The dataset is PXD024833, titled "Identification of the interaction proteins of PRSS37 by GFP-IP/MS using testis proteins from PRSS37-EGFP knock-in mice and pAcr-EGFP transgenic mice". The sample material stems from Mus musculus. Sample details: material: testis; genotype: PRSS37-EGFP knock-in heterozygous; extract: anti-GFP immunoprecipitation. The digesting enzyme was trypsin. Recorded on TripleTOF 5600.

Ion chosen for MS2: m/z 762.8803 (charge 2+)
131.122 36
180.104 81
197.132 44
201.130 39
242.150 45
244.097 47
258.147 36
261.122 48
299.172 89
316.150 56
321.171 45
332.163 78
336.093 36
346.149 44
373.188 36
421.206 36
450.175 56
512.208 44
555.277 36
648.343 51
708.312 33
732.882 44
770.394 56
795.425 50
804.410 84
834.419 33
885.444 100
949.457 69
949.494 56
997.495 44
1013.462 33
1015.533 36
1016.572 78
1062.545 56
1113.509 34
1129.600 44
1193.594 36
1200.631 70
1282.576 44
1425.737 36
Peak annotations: 261.12 -> b2; 332.16 -> b3; 648.34 -> y6; 949.46 -> y9; 1013.46 -> b10-H2O; 1062.55 -> y10; 1193.59 -> y11; 1200.63 -> y12-CH4SO
Putative peptide: LM[Oxidation]AMIDSVGPM[Oxidation]TVK
Match confidence: 90%
Modified residues: oxidation on M2 and oxidation on M11 | Elemental formula: C64H113N15O21S3 | Backbone bonds with an ion: 5 of 13 | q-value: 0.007 | Protein match: Testis-expressed protein 101 (Tex101, Q9JMI7) | Location: 194-207 | Species: Mus musculus | Order not fixed by the main ion series: L1-M2, D6-V8, G9-K14